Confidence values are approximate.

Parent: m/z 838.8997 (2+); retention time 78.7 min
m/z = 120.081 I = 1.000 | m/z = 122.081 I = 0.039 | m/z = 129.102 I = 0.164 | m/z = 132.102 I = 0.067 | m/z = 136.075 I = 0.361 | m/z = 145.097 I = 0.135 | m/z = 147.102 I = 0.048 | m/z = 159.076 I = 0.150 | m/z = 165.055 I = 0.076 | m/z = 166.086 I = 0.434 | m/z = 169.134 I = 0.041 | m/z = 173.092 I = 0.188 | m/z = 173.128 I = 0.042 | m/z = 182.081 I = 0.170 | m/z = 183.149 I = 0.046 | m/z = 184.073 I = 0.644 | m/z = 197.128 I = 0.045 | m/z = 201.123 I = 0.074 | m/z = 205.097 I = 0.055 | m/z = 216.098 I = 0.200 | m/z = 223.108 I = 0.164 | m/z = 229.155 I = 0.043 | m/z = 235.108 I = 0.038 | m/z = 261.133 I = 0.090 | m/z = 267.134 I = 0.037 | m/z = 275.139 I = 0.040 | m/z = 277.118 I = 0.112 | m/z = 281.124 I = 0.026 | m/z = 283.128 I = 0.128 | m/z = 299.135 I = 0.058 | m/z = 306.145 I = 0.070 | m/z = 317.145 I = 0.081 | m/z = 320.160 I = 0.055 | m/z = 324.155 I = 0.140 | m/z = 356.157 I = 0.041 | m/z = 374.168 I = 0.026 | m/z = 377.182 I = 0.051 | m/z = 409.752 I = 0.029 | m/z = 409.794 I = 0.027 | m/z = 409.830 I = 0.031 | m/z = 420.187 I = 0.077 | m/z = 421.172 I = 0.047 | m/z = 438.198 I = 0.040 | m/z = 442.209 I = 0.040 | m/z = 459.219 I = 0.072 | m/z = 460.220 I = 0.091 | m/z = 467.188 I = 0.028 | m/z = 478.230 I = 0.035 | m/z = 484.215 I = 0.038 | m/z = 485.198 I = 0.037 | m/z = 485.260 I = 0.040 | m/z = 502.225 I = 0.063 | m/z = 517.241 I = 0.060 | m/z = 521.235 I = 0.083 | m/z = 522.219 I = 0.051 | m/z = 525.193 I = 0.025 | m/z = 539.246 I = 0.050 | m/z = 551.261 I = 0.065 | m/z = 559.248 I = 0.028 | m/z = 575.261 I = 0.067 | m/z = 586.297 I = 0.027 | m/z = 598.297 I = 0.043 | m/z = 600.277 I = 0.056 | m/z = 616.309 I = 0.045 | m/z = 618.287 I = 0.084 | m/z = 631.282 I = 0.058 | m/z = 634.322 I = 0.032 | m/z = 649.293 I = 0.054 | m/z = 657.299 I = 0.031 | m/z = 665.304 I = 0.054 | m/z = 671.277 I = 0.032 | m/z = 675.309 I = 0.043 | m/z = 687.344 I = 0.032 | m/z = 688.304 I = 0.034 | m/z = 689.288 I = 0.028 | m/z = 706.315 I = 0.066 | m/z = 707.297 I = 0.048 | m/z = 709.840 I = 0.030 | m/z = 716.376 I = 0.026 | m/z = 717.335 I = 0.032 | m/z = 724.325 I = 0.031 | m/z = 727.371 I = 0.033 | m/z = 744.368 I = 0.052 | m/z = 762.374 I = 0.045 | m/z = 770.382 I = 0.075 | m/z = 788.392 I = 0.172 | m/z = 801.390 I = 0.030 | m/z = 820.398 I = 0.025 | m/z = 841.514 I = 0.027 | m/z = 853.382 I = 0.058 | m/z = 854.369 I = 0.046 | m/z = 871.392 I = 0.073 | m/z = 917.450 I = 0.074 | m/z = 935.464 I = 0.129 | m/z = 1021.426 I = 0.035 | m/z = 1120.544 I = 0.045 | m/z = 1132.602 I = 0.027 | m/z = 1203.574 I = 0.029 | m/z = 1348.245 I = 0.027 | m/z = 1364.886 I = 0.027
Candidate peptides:
#1 TAFGTGTGLFGQTNTGF [0.99]
Chemical formula: C75H109N19O25
Calculated monoisotopic mass: 1675.7842 Da
Precursor error: +0.4 ppm
Species: Homo sapiens
Order not fixed by the main ion series: T1-A2, G6-L9, G11-Q12
Fragment assignments:
* 120.081 = imm(F)
* 145.097 = a(2)
* 159.076 = internal-GT
* 166.086 = y(1)
* 173.092 = b(2)
* 205.097 = y(2)-H2O
* 216.098 = internal-TN
* 223.108 = y(2)
* 299.135 = internal-TNT-H2O
* 306.145 = y(3)-H2O
* 317.145 = internal-TNT
* 320.160 = b(3)
* 324.155 = y(3)
* 374.168 = internal-TNTG
* 377.182 = b(4)
* 420.187 = y(4)-H2O
* 421.172 = y(4)-NH3
* 438.198 = y(4)
* 460.220 = b(5)-H2O
* 478.230 = b(5)
* 517.241 = b(6)-H2O
* 521.235 = y(5)-H2O
* 522.219 = y(5)-NH3
* 539.246 = y(5)
* 618.287 = b(7)-H2O
* 649.293 = y(6)-H2O
* 675.309 = b(8)-H2O
* 706.315 = y(7)-H2O
* 707.297 = y(7)-NH3
* 724.325 = y(7)
* 788.392 = b(9)-H2O
* 853.382 = y(8)-H2O
* 854.369 = y(8)-NH3
* 871.392 = y(8)
* 935.464 = b(10)-H2O
* 1120.544 = b(12)-H2O

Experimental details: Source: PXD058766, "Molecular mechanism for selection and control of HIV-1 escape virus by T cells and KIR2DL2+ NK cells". The study covers Homo sapiens and Human immunodeficiency virus 1. Conditions of this sample: strain: CD4.221-C*12:02; material: B lymphoblastoid cells; treatment: HIV-1 NL4-3 PolV472A infection; genotype: virus Pol V472A mutant; time: 3 days post infection; extract: HLA class I peptides (W6/32 immunoprecipitation); fraction: even fraction pool. Measurement was carried out with no protease digestion. MS/MS acquired on Q Exactive HF.